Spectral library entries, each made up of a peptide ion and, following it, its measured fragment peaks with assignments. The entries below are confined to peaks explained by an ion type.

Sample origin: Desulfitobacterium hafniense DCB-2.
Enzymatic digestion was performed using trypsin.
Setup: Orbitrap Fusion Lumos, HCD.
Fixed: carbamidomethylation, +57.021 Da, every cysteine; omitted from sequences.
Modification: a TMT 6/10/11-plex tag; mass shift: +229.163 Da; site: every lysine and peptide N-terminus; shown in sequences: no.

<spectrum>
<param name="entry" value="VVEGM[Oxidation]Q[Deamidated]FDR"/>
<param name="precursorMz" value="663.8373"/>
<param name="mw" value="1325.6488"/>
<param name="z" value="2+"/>
<mzs>102.06 112.09 120.08 158.09 175.12 230.17 273.12 286.14 290.15 301.25 329.24 400.32 420.19 428.31 437.22 529.36 557.35 566.26 614.38 631.84 649.30 654.83 697.41 706.32 761.41 826.46 835.37 890.46 934.43 973.53 1088.55</mzs>
<intensities>2 2 8 5 38 31 7 1 2 17 21 6 5 12 10 5 12 5 14 100 2 1 10 14 2 15 7 3 19 3 10</intensities>
<ion>"immonium E" "immonium R-NH3" "immonium F" "y1-NH3" "y1" "intact tag" "y2-NH3" "internal VEG" "y2" "a1" "b1" "a2" "y3-NH3" "b2" "y3" "a3" "b3" "y4" "b4" "p-CH4SO 2+" "y5-CH4SO" "p-H2O 2+" "b5-CH4SO" "y6-CH4SO" "b5" "b6-CH4SO" "y7-CH4SO" "b6" "y8-CH4SO" "b7-CH4SO" "b8-CH4SO"</ion>
</spectrum>
ID confidence: 0.99

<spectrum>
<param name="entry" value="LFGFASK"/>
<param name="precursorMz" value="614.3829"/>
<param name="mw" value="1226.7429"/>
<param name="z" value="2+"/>
<mzs>120.08 177.10 205.10 230.17 315.26 343.26 352.17 376.28 462.33 463.31 490.33 534.35 547.35 605.38 666.42 681.42 694.42 737.46 738.44 765.45 824.49 852.49 885.51</mzs>
<intensities>6 1 1 100 26 32 2 14 6 16 14 14 17 1 14 5 16 3 22 11 1 5 32</intensities>
<ion>"immonium F" "internal FG-CO" "internal FG" "intact tag" "a1" "b1" "internal FGF" "y1" "a2" "y2" "b2" "y3" "b3" "p-H2O 2+" "a4" "y4" "b4" "a5" "y5" "b5" "a6" "b6" "y6"</ion>
</spectrum>
ID confidence: 0.99